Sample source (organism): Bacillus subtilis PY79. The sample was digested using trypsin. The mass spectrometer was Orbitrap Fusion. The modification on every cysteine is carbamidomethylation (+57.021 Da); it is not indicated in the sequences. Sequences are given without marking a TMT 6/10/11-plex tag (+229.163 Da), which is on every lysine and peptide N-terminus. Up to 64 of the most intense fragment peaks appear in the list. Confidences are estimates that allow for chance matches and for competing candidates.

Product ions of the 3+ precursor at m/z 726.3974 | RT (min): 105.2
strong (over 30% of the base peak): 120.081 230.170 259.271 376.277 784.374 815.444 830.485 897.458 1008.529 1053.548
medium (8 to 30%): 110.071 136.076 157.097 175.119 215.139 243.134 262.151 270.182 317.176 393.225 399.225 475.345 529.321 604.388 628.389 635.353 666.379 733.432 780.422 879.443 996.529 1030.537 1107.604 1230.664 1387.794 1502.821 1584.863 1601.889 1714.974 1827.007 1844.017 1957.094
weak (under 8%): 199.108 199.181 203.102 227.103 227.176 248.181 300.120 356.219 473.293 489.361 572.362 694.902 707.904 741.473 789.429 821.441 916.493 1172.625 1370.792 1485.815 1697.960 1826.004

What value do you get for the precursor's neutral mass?
Applying (m/z − 1.00728) × 3 yields 2176.170 Da.

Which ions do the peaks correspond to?
y1: 376.28
y2: 475.35
y3: 604.39
y4: 733.43
y5: 830.49
b4: 784.37
b5: 897.46
b6: 996.53
b7: 1053.55
y7-NH3: 1107.60
b5-H2O: 879.44
IVG internal: 270.18
immonium F: 120.08
immonium Y: 136.08
whole tag: 230.17

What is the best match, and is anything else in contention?
1) FYEDIVGFFPEEVK, probability 90%

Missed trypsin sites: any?
The peptide contains none.

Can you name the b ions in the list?
b4, b5, b6 and b7.

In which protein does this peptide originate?
Uncharacterized protein YydD (yydD, Q45598), residues 297 to 310.

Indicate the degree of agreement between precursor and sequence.
Theoretical m/z 726.3905; mass error +9.4 ppm.